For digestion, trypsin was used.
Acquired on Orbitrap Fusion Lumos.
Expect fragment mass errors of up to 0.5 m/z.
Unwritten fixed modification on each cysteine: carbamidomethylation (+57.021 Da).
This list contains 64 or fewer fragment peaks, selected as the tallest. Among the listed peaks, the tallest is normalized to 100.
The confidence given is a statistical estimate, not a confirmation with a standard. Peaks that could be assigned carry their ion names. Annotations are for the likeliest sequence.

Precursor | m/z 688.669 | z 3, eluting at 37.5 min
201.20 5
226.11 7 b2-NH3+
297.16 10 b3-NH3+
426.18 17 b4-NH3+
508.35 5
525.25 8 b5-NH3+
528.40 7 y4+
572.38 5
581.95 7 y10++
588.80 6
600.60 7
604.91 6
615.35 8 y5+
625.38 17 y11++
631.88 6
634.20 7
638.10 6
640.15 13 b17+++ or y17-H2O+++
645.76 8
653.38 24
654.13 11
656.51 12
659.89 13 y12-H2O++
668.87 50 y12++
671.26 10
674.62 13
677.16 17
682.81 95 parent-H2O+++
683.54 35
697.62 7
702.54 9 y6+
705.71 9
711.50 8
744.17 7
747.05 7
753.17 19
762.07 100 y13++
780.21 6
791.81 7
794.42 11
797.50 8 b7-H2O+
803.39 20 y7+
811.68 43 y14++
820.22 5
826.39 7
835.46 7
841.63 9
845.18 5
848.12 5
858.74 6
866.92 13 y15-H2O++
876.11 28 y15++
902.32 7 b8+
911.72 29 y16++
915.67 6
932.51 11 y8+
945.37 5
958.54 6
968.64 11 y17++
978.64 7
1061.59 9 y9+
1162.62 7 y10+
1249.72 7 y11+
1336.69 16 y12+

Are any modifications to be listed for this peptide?
No modification to report.

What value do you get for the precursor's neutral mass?
2062.985 Da, obtained as 3 × (m/z − 1.00728).

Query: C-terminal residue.
Lysine, written K.

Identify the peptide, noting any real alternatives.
{"QNAEVWSSTEETSSPKRK": "99%"}

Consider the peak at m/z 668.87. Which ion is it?
Peak at m/z 668.87, assigned y12++: the last 12 residues (SSTEETSSPKRK), charge 2+.

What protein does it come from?
Sorbin and SH3 domain-containing protein 2 isoform X1 (SORBS2, A0ABM5GIG9), residues 875 to 892.

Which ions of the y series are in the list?
y4, y5, y6, y7, y8, y9, y10, y11, y12, y13, y14, y15, y16 and y17.